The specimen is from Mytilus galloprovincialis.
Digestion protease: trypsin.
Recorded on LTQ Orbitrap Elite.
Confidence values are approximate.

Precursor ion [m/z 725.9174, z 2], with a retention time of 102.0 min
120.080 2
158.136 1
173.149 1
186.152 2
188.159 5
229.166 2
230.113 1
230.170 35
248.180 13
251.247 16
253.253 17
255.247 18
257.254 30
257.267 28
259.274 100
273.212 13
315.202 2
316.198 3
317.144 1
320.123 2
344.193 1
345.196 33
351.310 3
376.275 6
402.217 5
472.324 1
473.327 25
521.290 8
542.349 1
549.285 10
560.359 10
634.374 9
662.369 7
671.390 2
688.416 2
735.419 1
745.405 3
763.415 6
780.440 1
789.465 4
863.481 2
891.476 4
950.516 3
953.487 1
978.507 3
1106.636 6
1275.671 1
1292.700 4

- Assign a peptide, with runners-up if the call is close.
  [TMT6plex]-N[Deamidated]GFITQSPK[TMT6plex] - 99%

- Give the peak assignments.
  376.275 is y1+; 473.327 is y2+; 560.359 is y3+; 688.416 is y4+; 789.465 is y5+; 1106.636 is y8+; 345.196 is b1+; 402.217 is b2+; 549.285 is b3+; 662.369 is b4+; 763.415 is b5+; 891.476 is b6+; 978.507 is b7+; 542.349 is y3-H2O+; 671.390 is y4-NH3+; 745.405 is b5-H2O+; 521.290 is a3+; 634.374 is a4+; 735.419 is a5+; 863.481 is a6+; 950.516 is a7+; 317.144 is int TQS; 120.080 is immonium F; 230.170 is whole tag

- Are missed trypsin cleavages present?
  Zero missed sites.

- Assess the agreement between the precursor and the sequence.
  The error is -2.1 ppm relative to the theoretical m/z of 725.9189.

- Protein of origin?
  Carboxylic ester hydrolase (MGAL_10B030535, A0A8B6D2D7), residues 306 to 314.

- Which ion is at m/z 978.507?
  m/z 978.507 is b7+: the first 7 residues (NGFITQS), charge 1+.